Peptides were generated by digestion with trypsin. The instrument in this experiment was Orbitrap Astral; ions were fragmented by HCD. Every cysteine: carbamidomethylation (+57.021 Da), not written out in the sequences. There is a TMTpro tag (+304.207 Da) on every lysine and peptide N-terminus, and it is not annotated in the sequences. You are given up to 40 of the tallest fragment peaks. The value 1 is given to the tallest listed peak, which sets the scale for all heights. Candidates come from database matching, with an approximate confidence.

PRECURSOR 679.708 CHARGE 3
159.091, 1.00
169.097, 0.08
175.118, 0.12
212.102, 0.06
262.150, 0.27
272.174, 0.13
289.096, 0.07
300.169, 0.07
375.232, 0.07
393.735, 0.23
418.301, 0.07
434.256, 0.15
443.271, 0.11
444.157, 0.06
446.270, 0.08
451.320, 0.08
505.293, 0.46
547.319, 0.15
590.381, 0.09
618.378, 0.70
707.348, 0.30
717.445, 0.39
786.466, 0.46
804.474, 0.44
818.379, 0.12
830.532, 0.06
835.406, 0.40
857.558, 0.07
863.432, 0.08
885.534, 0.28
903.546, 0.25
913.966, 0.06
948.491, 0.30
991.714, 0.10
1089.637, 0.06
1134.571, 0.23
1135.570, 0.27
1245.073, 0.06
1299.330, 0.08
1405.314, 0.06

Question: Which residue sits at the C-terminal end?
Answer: It is arginine (R).

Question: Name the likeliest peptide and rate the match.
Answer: EALVSVWLQCTAISR
How sure: very strong, 99%

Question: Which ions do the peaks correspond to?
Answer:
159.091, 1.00 imm W
169.097, 0.08 ?
175.118, 0.12 y1
212.102, 0.06 ?
262.150, 0.27 y2
272.174, 0.13 WL-28 internal
289.096, 0.07 QC internal
300.169, 0.07 WL internal
375.232, 0.07 y3
393.735, 0.23 ?
418.301, 0.07 ?
434.256, 0.15 b1
443.271, 0.11 ?
444.157, 0.06 ?
446.270, 0.08 y4
451.320, 0.08 ?
505.293, 0.46 b2
547.319, 0.15 y5
590.381, 0.09 a3
618.378, 0.70 b3
707.348, 0.30 y6
717.445, 0.39 b4
786.466, 0.46 b5-18
804.474, 0.44 b5
818.379, 0.12 y7-17
830.532, 0.06 ?
835.406, 0.40 y7
857.558, 0.07 ?
863.432, 0.08 ?
885.534, 0.28 b6-18
903.546, 0.25 b6
913.966, 0.06 ?
948.491, 0.30 y8
991.714, 0.10 ?
1089.637, 0.06 ?
1134.571, 0.23 y9
1135.570, 0.27 y9 iso1
1245.073, 0.06 ?
1299.330, 0.08 ?
1405.314, 0.06 ?

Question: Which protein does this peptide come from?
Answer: Carboxypeptidase E (CPE, P16870), residues 61 to 75.

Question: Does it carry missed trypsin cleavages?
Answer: No.

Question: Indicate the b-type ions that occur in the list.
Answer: b1, b2, b3, b4, b5 and b6.

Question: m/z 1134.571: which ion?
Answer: The ion y9 accounts for m/z 1134.571: the last 9 residues (WLQCTAISR), charge 1+.